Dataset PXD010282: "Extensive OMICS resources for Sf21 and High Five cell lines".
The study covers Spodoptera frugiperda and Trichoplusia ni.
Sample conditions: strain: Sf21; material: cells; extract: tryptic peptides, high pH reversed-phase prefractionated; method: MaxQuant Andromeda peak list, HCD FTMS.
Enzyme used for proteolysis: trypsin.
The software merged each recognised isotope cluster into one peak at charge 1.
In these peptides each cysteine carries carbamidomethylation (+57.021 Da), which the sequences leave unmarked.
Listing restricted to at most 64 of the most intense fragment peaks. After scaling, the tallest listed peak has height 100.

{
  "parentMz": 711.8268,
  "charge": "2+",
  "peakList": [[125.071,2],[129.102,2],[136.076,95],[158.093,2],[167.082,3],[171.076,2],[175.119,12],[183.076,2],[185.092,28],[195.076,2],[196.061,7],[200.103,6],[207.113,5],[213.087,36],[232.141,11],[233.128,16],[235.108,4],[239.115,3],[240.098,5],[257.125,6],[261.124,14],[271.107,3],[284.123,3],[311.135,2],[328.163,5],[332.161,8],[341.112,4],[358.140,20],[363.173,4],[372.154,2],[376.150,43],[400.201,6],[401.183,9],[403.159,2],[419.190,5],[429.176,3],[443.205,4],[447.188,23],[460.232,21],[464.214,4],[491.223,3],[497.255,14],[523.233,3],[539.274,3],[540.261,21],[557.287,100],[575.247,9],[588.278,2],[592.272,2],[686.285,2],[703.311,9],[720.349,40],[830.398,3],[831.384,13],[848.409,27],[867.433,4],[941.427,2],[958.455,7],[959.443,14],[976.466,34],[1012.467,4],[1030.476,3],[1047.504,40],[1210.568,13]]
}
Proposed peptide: DPYAQQYPPMGR
How sure: near certain
Runners-up: none found
Chemical formula: C63H91N17O19S
Matched intensity: 86%
Backbone bonds with an ion: 9 of 11
Observed mass: 1421.639 Da
Stretches of unproven order: D1-P2, P9-M10
Fragment annotation:
136.08 → imm Y
158.09 → y1-NH3
175.12 → y1
185.09 → a2
195.08 → b2-H2O
200.10 → int(AQ)
207.11 → int(YA-CO)
213.09 → b2
232.14 → y2
233.13 → int(PY-CO)
235.11 → int(YA)
257.13 → int(QQ)
261.12 → int(PY)
328.16 → int(AQQ)
332.16 → int(PYA)
358.14 → b3-H2O
376.15 → b3
419.19 → a4
429.18 → b4-H2O
443.21 → y4-NH3
447.19 → b4
460.23 → y4
491.22 → int(YAQQ)
540.26 → y5-NH3
557.29 → y5
575.25 → b5
588.28 → int(PYAQQ)
686.29 → b6-NH3
703.31 → b6
720.35 → y6
831.38 → y7-NH3
848.41 → y7
959.44 → y8-NH3
976.47 → y8
1030.48 → y9-NH3
1047.50 → y9
1210.57 → y10